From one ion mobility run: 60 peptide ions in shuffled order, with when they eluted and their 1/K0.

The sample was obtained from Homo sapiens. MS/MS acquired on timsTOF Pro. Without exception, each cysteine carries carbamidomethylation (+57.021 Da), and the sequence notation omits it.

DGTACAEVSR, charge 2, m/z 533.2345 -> 1/K0 0.852, RT 18.4 min
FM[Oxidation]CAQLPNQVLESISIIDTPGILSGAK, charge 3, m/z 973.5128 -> 1/K0 1.074, RT 107.2 min
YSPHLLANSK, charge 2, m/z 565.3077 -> 1/K0 0.898, RT 26.4 min
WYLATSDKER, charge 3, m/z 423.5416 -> 1/K0 0.776, RT 33.1 min
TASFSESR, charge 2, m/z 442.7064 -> 1/K0 0.790, RT 14.7 min
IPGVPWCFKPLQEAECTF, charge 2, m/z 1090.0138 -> 1/K0 1.203, RT 95.6 min
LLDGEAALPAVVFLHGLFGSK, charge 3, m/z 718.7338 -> 1/K0 1.032, RT 107.4 min
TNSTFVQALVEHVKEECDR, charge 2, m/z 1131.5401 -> 1/K0 1.269, RT 64.6 min
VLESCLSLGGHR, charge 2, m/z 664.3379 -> 1/K0 0.997, RT 39.0 min
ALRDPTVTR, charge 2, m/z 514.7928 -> 1/K0 0.852, RT 19.6 min
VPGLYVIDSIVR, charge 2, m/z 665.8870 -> 1/K0 0.989, RT 83.5 min
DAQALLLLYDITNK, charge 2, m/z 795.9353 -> 1/K0 1.101, RT 97.1 min
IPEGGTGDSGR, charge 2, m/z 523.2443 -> 1/K0 0.845, RT 14.9 min
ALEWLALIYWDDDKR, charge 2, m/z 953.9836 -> 1/K0 1.219, RT 98.6 min
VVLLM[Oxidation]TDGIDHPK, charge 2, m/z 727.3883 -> 1/K0 1.053, RT 45.4 min
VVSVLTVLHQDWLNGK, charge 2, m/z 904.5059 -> 1/K0 1.184, RT 84.2 min
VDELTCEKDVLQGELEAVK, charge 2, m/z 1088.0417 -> 1/K0 1.289, RT 72.7 min
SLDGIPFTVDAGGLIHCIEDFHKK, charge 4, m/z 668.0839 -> 1/K0 0.949, RT 88.5 min
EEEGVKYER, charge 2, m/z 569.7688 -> 1/K0 0.883, RT 15.2 min
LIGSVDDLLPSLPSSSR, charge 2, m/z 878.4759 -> 1/K0 1.109, RT 83.7 min
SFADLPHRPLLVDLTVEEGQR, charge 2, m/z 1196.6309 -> 1/K0 1.302, RT 71.9 min
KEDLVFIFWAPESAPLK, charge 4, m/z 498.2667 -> 1/K0 0.813, RT 92.8 min
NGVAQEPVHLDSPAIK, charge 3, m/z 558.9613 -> 1/K0 0.884, RT 45.0 min
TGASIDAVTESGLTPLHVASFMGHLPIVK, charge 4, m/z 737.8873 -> 1/K0 0.998, RT 92.8 min
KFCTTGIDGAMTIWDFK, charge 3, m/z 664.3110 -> 1/K0 0.955, RT 78.8 min
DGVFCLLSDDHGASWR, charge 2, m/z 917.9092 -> 1/K0 1.133, RT 75.1 min
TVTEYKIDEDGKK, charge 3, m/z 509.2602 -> 1/K0 0.778, RT 21.9 min
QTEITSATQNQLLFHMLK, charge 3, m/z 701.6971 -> 1/K0 0.970, RT 70.9 min
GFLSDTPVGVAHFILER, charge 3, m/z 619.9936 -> 1/K0 0.914, RT 88.9 min
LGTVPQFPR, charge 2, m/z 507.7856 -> 1/K0 0.849, RT 47.9 min
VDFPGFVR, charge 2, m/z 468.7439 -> 1/K0 0.802, RT 60.2 min
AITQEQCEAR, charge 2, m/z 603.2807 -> 1/K0 0.879, RT 16.9 min
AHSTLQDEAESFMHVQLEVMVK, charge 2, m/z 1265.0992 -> 1/K0 1.337, RT 84.3 min
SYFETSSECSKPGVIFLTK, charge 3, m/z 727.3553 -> 1/K0 0.950, RT 62.1 min
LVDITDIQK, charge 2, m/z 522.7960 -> 1/K0 0.871, RT 48.9 min
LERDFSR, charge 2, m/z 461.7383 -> 1/K0 0.815, RT 22.7 min
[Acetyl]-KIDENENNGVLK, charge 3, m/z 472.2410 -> 1/K0 0.789, RT 75.3 min
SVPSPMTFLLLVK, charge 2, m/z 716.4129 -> 1/K0 1.005, RT 102.6 min
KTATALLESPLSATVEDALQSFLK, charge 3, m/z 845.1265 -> 1/K0 0.977, RT 108.4 min
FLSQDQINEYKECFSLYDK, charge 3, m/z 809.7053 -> 1/K0 0.962, RT 70.9 min
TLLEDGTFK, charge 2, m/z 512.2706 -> 1/K0 0.861, RT 46.9 min
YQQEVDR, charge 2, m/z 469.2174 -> 1/K0 0.817, RT 12.2 min
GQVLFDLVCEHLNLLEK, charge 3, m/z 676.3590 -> 1/K0 0.905, RT 94.3 min
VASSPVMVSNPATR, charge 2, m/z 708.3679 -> 1/K0 0.980, RT 39.3 min
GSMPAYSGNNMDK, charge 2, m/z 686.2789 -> 1/K0 0.965, RT 29.9 min
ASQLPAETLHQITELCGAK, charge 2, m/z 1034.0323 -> 1/K0 1.284, RT 64.2 min
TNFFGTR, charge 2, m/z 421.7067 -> 1/K0 0.770, RT 35.2 min
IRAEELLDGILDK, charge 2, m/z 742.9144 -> 1/K0 1.026, RT 75.8 min
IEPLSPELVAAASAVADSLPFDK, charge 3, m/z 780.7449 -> 1/K0 1.082, RT 108.4 min
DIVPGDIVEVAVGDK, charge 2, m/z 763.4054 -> 1/K0 1.008, RT 82.0 min
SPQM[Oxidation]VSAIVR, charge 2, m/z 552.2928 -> 1/K0 0.877, RT 32.9 min
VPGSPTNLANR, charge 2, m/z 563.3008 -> 1/K0 0.885, RT 29.8 min
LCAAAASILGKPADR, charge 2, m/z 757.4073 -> 1/K0 1.114, RT 44.1 min
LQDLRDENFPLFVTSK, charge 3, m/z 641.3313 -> 1/K0 0.852, RT 71.3 min
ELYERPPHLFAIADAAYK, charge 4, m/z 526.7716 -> 1/K0 0.826, RT 63.4 min
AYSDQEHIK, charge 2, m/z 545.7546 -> 1/K0 0.870, RT 14.1 min
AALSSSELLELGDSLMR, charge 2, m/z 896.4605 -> 1/K0 1.122, RT 93.5 min
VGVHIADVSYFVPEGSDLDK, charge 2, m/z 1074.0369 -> 1/K0 1.249, RT 73.9 min
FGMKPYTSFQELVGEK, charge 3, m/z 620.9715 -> 1/K0 0.897, RT 68.2 min
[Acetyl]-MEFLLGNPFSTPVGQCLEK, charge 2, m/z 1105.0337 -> 1/K0 1.277, RT 111.0 min